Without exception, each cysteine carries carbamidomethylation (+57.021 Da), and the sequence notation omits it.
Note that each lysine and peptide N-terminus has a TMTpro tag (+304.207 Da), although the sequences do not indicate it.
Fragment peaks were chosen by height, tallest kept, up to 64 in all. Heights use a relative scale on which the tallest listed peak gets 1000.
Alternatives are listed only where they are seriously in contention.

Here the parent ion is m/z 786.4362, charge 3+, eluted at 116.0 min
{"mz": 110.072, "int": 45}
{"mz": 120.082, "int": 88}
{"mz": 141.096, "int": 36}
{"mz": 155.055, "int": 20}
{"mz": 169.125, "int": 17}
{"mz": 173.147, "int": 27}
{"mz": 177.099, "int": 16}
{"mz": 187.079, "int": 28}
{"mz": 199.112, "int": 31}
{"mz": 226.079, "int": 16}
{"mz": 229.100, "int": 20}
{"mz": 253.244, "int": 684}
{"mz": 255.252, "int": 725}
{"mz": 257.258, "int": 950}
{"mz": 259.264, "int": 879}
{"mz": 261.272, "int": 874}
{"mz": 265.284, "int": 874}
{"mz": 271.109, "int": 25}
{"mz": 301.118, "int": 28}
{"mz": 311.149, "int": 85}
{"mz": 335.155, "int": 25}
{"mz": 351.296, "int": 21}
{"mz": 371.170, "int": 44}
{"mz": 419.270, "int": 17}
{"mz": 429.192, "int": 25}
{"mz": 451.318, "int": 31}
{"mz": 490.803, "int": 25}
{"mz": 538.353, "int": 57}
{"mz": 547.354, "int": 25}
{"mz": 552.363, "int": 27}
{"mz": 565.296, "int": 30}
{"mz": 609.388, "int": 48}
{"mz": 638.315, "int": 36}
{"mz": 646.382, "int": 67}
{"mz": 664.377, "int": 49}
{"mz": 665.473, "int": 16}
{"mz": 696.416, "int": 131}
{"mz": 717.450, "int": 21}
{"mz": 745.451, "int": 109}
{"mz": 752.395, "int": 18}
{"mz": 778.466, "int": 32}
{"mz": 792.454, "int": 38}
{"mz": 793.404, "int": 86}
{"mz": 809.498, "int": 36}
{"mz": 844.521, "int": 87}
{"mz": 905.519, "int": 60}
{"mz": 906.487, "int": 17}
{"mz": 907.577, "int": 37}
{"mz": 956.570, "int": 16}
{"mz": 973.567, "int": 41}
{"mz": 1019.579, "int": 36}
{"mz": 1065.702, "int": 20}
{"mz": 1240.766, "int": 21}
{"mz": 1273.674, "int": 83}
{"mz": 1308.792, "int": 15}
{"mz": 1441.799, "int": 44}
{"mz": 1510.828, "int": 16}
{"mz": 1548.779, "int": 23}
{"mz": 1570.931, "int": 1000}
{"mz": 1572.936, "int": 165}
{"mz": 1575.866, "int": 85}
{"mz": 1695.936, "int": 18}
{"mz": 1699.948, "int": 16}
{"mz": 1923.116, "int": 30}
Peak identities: y1 (451.32) | y2 (538.35) | y3 (609.39) | y4 (696.42) | y5 (809.50) | y6 (956.57) | b3 (646.38) | b4 (745.45) | b5 (844.52) | b6 (973.57) | b9 (1273.67) | b11 (1548.78) | imm(F) (120.08)
Suggested sequence: NINVVEGNEQFISASK
Estimated confidence: 0.90
Modified residues: only the fixed ones
Chemical formula: C91[13C]14H171N23[15N]4O33
Share of listed intensity explained: 10%
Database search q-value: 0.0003
Measured neutral mass: 2356.287 Da
Termini: one end was not made by the enzyme

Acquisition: Sampled organism(s): Cricetulus griseus. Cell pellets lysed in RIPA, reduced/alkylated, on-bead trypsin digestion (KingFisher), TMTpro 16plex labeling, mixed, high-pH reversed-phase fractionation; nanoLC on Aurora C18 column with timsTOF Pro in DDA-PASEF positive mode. Sample details: run type: fraction series; strain: CHO-K1 GS; material: cells; extract: tryptic peptides, high pH reversed-phase fraction; fraction: fraction 3. Digested with trypsin. These spectra were measured on timsTOF Pro.